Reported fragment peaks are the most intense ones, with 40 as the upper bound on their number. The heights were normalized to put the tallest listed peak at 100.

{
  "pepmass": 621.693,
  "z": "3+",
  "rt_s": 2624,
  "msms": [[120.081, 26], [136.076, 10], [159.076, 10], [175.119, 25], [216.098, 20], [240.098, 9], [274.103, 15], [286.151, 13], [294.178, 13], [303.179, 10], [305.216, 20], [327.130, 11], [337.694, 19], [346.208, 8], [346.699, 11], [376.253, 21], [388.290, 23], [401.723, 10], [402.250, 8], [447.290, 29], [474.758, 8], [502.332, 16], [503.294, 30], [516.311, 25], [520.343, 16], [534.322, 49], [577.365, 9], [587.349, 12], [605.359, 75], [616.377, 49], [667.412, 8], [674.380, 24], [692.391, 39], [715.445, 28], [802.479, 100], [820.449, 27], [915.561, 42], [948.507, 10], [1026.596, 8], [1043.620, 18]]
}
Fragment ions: {"int. AS": 159.076, "y1+": 175.119, "int. SQ": 216.098, "y2-NH3+": 286.151, "y2+": 303.179, "tag ion": 305.216, "b1+": 376.253, "y3+": 402.250, "b2+": 447.290, "y4+": 503.294, "b3-H2O+": 516.311, "b3+": 534.322, "a4+": 577.365, "b4-H2O+": 587.349, "b4+": 605.359, "y5+": 616.377, "b5-H2O+": 674.380, "b5+": 692.391, "y6+": 715.445, "y7+": 802.479, "b6+": 820.449, "y8+": 915.561, "b7+": 948.507, "y9-NH3+": 1026.596, "y9+": 1043.620}
Interpretation: (tmtpro)-AASASQQLSVITVQR
Certainty: 99%
Modifications: a TMTpro tag on the N-terminus | Elemental formula: C73[13C]7H140N22[15N]2O26 | Theoretical neutral mass: 1862.0546 Da | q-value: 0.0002 | Organism: Homo sapiens | Order not shown by the fragments: none

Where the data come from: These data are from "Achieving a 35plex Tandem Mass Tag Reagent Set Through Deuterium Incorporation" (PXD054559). The sample under study is from Homo sapiens. The proteins were cleaved with trypsin. Tandem mass spectra were obtained by HCD.